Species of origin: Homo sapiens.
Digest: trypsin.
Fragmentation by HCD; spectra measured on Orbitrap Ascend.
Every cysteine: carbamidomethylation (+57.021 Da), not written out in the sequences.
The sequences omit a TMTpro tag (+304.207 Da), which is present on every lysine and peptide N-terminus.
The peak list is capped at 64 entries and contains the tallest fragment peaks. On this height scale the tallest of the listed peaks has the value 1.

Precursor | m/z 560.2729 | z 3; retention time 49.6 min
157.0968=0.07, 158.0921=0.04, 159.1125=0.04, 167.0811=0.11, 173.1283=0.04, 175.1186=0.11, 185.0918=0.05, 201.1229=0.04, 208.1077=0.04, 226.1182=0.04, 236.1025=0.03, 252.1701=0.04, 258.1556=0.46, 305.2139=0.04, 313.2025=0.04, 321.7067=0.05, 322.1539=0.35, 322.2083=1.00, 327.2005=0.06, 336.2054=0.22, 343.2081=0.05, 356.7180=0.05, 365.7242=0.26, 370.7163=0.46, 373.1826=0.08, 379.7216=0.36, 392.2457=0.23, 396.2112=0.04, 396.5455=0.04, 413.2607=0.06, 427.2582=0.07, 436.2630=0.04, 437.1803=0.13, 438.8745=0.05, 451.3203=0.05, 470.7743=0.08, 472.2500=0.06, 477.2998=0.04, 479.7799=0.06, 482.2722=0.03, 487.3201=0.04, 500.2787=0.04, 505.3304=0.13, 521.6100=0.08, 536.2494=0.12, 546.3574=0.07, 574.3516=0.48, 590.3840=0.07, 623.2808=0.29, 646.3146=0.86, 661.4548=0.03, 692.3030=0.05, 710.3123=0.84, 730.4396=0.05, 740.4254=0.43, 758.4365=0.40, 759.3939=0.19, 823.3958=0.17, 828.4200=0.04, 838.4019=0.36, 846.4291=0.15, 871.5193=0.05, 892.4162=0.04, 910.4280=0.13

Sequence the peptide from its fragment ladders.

The neutral mass is 1677.797 Da for the 3+ precursor at m/z 560.2729.

Stepping through the y ions from the C-terminus, beginning from water plus a proton (19.018):
y1 175.1186: +156.1008 = R
y2 322.1539: +147.0353 = M(+15.99)
y3 437.1803: +115.0264 = D
y4 536.2494: +99.0691 = V
y5 623.2808: +87.0314 = S
y6 710.3123: +87.0315 = S
y7 823.3958: +113.0835 = L/I
y8 910.4280: +87.0322 = S
Mass difference, last y ion to MH+: 768.38 = an unassigned stretch

b ladder, read from the N-terminal end, beginning with a proton (1.007):
b1 392.2457: +391.2384 = S with the terminal +304.21
b2 505.3304: +113.0847 = L/I

From b 505.3304, y 910.4280 and the neutral mass: 264.05 = an unassigned stretch

Sequence with mass gaps: SL[264.05 Da]SLSSVDM(+15.99)R. L = Leu or Ile.

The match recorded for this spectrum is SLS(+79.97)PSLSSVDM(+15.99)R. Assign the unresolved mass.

S(+79.97)P weighs 264.051, for the gap of 264.05.
The whole peptide comes to 1677.797 Da, against 1677.797 measured.

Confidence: secure, 99%
Matched peaks: [(158.0921, "y1-NH3+"), (175.1186, "y1+"), (258.1556, "y2-CH4SO+"), (305.2139, "tag ion"), (322.1539, "y2+"), (373.1826, "y3-CH4SO+"), (392.2457, "b1+"), (437.1803, "y3+"), (472.2500, "y4-CH4SO+"), (487.3201, "b2-H2O+"), (505.3304, "b2+"), (536.2494, "y4+"), (574.3516, "b3-H3PO4+"), (623.2808, "y5+"), (646.3146, "y6-CH4SO+"), (692.3030, "y6-H2O+"), (710.3123, "y6+"), (758.4365, "b5-H3PO4+"), (759.3939, "y7-CH4SO+"), (823.3958, "y7+"), (838.4019, "b5-H2O+"), (846.4291, "y8-CH4SO+"), (871.5193, "b6-H3PO4+"), (892.4162, "y8-H2O+"), (910.4280, "y8+")]